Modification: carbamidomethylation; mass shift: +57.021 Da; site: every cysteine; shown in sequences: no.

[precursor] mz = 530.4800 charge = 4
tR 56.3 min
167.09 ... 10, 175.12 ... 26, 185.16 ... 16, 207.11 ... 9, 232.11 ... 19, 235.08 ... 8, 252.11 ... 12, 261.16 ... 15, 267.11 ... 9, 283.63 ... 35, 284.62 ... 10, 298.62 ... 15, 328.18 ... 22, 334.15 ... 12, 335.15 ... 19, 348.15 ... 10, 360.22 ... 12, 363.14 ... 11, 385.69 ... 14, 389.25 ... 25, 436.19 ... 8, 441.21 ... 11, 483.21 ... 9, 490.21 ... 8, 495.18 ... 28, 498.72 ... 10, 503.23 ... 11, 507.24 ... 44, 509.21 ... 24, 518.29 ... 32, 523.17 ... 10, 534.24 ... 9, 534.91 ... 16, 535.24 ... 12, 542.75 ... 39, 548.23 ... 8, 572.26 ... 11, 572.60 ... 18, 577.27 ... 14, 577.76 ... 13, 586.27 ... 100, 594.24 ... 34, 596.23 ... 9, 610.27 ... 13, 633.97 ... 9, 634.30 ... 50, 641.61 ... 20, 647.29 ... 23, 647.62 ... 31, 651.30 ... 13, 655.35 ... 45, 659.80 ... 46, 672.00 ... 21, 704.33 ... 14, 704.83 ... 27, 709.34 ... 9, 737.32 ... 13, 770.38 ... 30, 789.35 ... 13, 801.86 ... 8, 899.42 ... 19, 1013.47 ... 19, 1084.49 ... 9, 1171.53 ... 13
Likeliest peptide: [Acetyl]-M[Oxidation]TNHCVFSANEDHETIR
Match confidence: 0.99
Runners-up: -
PTMs: acetylation on the N-terminus and oxidation on M1
Elemental formula: C86H131N27O32S2
Bond coverage: 14 of 16
Observed mass: 2117.891 Da
Order not fixed by the main ion series: M1-T2, T15-I16
Labelled peaks: 175.12 [y1]; 389.25 [y3]; 518.29 [y4]; 655.35 [y5]; 328.18 [y5^2+]; 770.38 [y6]; 385.69 [y6^2+]; 899.42 [y7]; 1013.47 [y8]; 507.24 [y8^2+]; 1084.49 [y9]; 542.75 [y9^2+]; 1171.53 [y10]; 586.27 [y10^2+]; 659.80 [y11^2+]; 709.34 [y12^2+]; 789.35 [y13^2+]; 572.26 [y14^3+]; 610.27 [y15^3+]; 441.21 [y7-H2O^2+]; 498.72 [y8-NH3^2+]; 534.24 [y9-NH3^2+]; 577.76 [y10-NH3^2+]; 651.30 [y11-NH3^2+]; 252.11 [int(NH)]; 267.11 [int(HE)]

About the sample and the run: Biological source: Homo sapiens. enzyme=trypsin. Which fragmentation method? HCD.